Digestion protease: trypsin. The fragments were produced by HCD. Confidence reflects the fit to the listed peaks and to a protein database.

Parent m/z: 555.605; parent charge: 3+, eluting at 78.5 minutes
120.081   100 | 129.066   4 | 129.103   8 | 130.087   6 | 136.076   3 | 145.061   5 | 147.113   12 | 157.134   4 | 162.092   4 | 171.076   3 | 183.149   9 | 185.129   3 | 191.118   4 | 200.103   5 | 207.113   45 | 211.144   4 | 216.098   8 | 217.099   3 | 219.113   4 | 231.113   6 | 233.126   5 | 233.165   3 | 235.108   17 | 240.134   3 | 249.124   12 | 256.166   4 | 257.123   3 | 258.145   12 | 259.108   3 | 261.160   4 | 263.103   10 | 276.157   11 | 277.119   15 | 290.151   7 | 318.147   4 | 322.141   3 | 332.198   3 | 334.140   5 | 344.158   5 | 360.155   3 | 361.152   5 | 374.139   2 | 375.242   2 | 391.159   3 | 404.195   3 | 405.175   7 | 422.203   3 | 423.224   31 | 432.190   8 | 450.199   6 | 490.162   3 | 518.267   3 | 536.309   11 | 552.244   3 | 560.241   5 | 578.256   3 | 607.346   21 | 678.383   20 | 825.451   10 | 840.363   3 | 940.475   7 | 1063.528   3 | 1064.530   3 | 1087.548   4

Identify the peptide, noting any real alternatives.
SFSGAQFDFAAIFEK - 99%

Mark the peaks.
F immonium at 120.081, internal GA at 129.066, y1-H2O at 129.103, y1-NH3 at 130.087, internal SG at 145.061, y1 at 147.113, internal AI-CO at 157.134, internal AI at 185.129, internal FA-CO at 191.118, internal AQ at 200.103, a2 at 207.113, internal SGA at 216.098, b2-H2O at 217.099, internal FA at 219.113, internal IF-CO at 233.165, b2 at 235.108, internal FE-CO at 249.124, internal AAI at 256.166, internal GAQ at 257.123, y2-H2O at 258.145, internal FE-H2O at 259.108, internal IF at 261.160, internal FD at 263.103, y2 at 276.157, internal FE at 277.119, internal FAA at 290.151, b3 at 322.141, internal AIF at 332.198, internal DFA at 334.140, internal SGAQ at 344.158, b4-H2O at 361.152, internal QFD at 391.159, internal GAQF at 404.195, internal DFAA at 405.175, a5 at 422.203, y3 at 423.224, b5-H2O at 432.190, b5 at 450.199, y4 at 536.309, b6-H2O at 560.241, b6 at 578.256, y5 at 607.346, y6 at 678.383, y7 at 825.451, y8 at 940.475, y9 at 1087.548